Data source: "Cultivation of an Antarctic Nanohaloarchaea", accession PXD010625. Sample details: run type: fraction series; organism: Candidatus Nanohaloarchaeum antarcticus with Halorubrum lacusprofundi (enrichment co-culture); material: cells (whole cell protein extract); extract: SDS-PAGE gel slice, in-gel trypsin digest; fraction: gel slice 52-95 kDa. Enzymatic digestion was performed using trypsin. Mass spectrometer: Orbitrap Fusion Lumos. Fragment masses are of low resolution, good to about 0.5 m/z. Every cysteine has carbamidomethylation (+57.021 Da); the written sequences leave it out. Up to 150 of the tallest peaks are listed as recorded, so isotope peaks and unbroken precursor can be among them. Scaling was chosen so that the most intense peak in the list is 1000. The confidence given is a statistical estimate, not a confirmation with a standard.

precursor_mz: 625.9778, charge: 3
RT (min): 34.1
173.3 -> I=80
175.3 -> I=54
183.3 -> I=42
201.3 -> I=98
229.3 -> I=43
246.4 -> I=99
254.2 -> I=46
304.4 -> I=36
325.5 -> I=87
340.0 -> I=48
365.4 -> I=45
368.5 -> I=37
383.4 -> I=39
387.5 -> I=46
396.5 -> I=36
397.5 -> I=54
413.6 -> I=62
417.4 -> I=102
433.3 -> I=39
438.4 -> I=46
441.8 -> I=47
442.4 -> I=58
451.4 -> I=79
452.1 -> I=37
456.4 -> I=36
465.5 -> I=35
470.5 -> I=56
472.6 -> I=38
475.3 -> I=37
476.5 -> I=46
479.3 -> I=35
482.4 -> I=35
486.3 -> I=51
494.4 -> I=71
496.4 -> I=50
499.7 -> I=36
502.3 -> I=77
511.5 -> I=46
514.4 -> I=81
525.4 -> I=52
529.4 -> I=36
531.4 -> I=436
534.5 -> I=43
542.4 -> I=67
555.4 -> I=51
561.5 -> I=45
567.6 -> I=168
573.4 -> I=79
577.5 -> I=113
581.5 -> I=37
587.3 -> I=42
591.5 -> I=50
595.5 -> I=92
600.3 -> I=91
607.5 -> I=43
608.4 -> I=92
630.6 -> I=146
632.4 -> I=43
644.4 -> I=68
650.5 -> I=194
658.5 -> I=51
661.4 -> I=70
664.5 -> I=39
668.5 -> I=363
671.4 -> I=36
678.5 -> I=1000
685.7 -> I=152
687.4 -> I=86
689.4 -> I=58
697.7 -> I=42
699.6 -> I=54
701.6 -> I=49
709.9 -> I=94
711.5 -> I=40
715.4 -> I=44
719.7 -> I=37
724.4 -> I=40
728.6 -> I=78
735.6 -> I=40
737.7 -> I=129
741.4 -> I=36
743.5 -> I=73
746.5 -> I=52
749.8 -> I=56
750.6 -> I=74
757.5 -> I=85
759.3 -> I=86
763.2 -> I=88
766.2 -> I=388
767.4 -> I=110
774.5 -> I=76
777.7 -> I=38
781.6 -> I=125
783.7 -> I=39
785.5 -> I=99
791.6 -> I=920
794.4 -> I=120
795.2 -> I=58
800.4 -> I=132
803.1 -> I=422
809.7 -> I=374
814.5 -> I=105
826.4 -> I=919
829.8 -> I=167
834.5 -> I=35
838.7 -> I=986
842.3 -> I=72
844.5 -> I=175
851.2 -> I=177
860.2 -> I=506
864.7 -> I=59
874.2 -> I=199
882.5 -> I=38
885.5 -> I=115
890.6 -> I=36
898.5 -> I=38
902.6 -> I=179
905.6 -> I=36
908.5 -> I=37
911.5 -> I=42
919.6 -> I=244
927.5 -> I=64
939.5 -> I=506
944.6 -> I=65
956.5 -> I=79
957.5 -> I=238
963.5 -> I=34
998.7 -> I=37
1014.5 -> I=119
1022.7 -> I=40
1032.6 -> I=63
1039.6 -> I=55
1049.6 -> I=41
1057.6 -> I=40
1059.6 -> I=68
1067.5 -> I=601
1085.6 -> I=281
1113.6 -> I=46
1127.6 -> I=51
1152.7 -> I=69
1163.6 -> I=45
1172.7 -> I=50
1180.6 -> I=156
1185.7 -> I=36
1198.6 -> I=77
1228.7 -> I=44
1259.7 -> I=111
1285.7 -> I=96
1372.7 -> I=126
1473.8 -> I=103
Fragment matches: 175.3 y1; 417.4 y3; 531.4 y4; 678.5 y5; 791.6 y6; 919.6 y7; 1032.6 y8; 709.9 y11^2; 803.1 y13^2; 838.7 y14^2; 874.2 y15^2; 201.3 b2; 844.5 b8; 957.5 b9; 479.3 b9^2; 1085.6 b10; 1198.6 b11; 514.4 y4-NH3; 661.4 y5-NH3; 774.5 y6-NH3; 902.6 y7-NH3; 829.8 y14-H2O^2; 254.2 b3-H2O; 826.4 b8-H2O; 939.5 b9-H2O; 1067.5 b10-H2O
Candidate peptides:
1. EAAADRDDLQLFNLER, probability 99%
Mods: none
Elemental formula: C79H126N24O29
Theoretical neutral mass: 1874.9123 Da
Precursor error: -0.4 ppm
Intensity explained: 46%
Cleavages seen: 11 of 15
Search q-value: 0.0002
Observed mass: 1874.912 Da
Residues the ladder does not order: A4-D5, R6-D8, L14-E15